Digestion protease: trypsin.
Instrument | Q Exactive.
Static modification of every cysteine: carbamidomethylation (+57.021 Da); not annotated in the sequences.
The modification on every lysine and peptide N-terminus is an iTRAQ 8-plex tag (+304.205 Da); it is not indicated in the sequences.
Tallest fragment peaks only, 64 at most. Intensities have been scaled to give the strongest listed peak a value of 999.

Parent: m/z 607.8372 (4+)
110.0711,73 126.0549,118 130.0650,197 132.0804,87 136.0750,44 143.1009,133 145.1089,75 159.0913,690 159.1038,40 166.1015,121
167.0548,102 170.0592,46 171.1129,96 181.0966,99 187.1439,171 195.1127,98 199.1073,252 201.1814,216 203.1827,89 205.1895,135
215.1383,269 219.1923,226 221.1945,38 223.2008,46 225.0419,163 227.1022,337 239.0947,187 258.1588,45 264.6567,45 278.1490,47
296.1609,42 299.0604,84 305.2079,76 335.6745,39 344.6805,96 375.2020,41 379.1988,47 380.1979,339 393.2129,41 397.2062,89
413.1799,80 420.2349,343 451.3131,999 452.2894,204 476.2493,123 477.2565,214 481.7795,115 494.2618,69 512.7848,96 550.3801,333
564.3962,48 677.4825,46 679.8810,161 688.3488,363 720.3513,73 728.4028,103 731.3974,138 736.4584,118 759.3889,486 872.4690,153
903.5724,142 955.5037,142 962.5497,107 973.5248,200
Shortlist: {"DGPNALTPPPTTPEWVK": "near certain"}
Molecular formula: C97[13C]14H174N26[15N]2O32; Theoretical neutral mass: 2427.3259 Da; Mass error: -2.6 ppm; Explained intensity: 61%; Bonds covered: 11 of 16; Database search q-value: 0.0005; Measured neutral mass: 2427.320 Da; Residues whose order the peaks leave open: P3-N4, P9-T12, P13-E14
Matched peaks: 159.09 W immonium | 171.11 TP-CO internal | 181.10 TP-H2O internal | 187.14 LT-CO internal | 195.11 PP internal | 199.11 TP internal | 215.14 LT internal | 227.10 PE internal | 305.21 tag ion | 397.21 PPTT internal | 413.18 PEW internal | 420.23 b(1) | 451.31 y(1) | 477.26 b(2) | 481.78 y(5)++ | 550.38 y(2) | 679.88 y(9)++ | 688.35 b(4) | 728.40 y(10)++ | 736.46 y(3) | 759.39 b(5) | 872.47 b(6) | 955.50 b(7)-H2O | 962.55 y(5) | 973.52 b(7)